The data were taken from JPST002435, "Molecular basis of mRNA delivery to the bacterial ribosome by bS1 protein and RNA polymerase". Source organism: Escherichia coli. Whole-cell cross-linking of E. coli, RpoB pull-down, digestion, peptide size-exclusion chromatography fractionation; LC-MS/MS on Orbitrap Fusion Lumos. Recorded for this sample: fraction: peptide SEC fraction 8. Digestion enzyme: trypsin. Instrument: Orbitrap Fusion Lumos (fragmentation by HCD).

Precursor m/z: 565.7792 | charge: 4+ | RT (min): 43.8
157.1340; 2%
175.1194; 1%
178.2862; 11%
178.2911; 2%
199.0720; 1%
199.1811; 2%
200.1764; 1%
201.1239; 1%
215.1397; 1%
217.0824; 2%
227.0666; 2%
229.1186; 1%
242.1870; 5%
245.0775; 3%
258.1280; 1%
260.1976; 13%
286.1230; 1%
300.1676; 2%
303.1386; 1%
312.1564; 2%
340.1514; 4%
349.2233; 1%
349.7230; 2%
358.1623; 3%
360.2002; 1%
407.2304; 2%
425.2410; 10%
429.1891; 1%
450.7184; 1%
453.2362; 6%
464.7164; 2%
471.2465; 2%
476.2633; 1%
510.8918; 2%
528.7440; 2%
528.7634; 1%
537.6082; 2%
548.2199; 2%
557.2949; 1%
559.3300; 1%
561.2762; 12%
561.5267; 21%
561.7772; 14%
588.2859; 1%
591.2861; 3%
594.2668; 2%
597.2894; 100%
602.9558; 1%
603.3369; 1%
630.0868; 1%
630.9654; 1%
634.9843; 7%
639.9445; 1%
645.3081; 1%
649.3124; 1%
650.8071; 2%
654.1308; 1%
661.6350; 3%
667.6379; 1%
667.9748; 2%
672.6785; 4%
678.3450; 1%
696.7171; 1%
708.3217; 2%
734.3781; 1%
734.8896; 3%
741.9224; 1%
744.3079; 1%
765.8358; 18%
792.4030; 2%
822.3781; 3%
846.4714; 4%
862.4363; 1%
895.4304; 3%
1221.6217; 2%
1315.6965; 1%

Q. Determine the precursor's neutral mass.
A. Evaluating 4 × (m/z − 1.00728) gives 2259.088 Da.

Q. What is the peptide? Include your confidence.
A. EDLIPMRPDHGHQMLDDLK (confident, 99%)

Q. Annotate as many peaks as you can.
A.
201.1239: internal DL-28
217.0824: a2
227.0666: b2-18
229.1186: internal DL
242.1870: y2-18
245.0775: b2
260.1976: y2
340.1514: b3-18
358.1623: b3
453.2362: b4-18
471.2465: b4
528.7634: y9(2+)
561.2762: precursor-18(4+)
561.5267: precursor-17(4+)
561.7772: precursor-17(4+) M+1
588.2859: y10-18(2+)
597.2894: y10(2+)
603.3369: y5
634.9843: y16(3+)
667.6379: b17(3+)
667.9748: b17(3+) M+1
672.6785: y17(3+)
734.3781: y6
862.4363: y7
895.4304: y15(2+)